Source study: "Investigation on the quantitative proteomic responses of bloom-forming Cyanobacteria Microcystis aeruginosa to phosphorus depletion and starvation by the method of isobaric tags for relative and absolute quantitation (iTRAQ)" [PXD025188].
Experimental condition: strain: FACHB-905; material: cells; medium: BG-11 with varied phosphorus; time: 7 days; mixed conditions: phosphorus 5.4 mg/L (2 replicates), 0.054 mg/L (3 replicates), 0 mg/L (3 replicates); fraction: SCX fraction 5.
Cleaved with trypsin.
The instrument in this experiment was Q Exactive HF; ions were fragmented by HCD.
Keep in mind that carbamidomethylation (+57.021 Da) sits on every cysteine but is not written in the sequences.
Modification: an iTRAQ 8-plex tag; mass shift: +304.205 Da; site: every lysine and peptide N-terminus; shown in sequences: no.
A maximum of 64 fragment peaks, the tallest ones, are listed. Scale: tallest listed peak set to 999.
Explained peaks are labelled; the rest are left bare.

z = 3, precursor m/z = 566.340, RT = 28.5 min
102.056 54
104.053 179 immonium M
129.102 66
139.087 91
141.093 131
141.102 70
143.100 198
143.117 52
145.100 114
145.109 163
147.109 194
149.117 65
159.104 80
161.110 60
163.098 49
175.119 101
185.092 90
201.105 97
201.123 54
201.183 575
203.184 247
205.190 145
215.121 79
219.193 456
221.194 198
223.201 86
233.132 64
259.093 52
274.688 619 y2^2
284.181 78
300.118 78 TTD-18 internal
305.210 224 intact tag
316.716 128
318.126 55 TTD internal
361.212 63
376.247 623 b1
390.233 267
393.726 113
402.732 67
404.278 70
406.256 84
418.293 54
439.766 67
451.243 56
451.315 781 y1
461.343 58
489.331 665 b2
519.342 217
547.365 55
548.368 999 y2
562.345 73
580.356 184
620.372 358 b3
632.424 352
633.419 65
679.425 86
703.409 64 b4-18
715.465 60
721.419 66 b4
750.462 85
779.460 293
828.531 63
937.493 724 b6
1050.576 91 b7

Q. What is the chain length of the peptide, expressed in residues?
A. Residue count: 10.

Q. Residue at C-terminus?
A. Lysine, i.e. K.

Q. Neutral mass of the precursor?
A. Evaluating 3 × (m/z − 1.00728) gives 1695.998 Da.

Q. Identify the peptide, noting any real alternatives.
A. AIMTTDLVPK
Confidence: near certain
Competing matches: none